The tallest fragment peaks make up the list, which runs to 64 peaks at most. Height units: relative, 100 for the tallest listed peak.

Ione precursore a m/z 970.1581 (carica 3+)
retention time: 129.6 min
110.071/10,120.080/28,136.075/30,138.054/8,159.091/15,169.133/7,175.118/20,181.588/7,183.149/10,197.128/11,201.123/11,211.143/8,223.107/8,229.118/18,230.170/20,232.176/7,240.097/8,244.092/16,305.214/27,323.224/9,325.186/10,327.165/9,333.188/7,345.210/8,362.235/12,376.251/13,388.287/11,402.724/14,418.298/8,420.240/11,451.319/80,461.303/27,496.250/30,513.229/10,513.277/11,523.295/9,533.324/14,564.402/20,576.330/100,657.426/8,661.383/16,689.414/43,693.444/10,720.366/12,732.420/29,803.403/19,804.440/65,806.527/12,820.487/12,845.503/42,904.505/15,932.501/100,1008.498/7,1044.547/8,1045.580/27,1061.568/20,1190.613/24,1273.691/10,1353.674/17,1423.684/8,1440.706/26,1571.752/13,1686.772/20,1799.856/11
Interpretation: (+304.21)-GVDLDQLLDM(+15.99)SYEQLMQLYSAR
Confidence in the match: uncertain, 60%
Next best: (+304.21)-GVDLDQLLDMSYEQLM(+15.99)QLYSAR (outside chance, 30%)
Localization is not certain.
Source protein: Small ribosomal subunit protein uS19 (Rps15, P62843) | Precursor neutral mass: 2907.452 Da
Peak annotations under the best match: 932.501 (b6); 576.330 (b3); 804.440 (b5); 689.414 (b4); 496.250 (y4); 136.075 (immonium Y); 305.214 (cleaved tag); 461.303 (b2); 1045.580 (b7); 1686.772 (y14-CH4SO); 175.118 (y1); 904.505 (a6); 1571.752 (y13-CH4SO); 720.366 (y6-NH3); 362.235 (b1); 1799.856 (b13); 1273.691 (b9); 333.188 (y3)

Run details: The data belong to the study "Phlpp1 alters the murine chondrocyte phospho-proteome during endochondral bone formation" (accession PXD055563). Source organism: Mus musculus. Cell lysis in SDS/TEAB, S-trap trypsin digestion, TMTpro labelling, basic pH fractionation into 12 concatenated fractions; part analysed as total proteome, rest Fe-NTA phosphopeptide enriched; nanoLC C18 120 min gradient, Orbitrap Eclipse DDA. Conditions of this sample: material: chondrocytes; extract: total protein (unenriched); fraction: 02. Proteins were proteolysed with trypsin.